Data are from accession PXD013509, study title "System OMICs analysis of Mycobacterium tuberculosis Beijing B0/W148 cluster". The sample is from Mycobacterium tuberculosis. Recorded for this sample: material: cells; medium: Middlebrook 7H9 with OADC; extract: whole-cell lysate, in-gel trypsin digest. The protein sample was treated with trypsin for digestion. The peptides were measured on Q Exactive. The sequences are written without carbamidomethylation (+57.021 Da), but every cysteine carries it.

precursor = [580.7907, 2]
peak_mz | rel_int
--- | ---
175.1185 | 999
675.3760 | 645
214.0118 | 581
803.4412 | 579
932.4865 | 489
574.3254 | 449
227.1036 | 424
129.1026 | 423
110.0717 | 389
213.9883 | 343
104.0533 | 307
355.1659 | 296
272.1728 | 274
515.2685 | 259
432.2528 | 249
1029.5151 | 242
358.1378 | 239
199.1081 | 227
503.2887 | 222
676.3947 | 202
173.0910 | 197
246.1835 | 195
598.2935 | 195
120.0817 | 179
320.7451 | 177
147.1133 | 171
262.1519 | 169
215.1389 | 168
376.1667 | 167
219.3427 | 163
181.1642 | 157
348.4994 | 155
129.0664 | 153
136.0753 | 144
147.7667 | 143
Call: MPEQTAAAVSR, probability 99%
Mods: none
Theoretical neutral mass: 1159.5656 Da
Error: +1.1 ppm
Backbone bonds with an ion: 9 of 10
Protein match: Lipoprotein LpqB (lpqB, P9WK37)
Taxon: Mycobacterium tuberculosis
Precursor neutral mass: 1159.567 Da
Order not shown by the fragments: A8-V9
Annotated peaks: 104.0533 -> imm M, 173.0910 -> int. TA, 175.1185 -> y1, 199.1081 -> int. PE-CO, 227.1036 -> int. PE, 262.1519 -> y2, 358.1378 -> b3, 432.2528 -> y4, 503.2887 -> y5, 515.2685 -> y10^2, 574.3254 -> y6, 675.3760 -> y7, 803.4412 -> y8, 932.4865 -> y9, 1029.5151 -> y10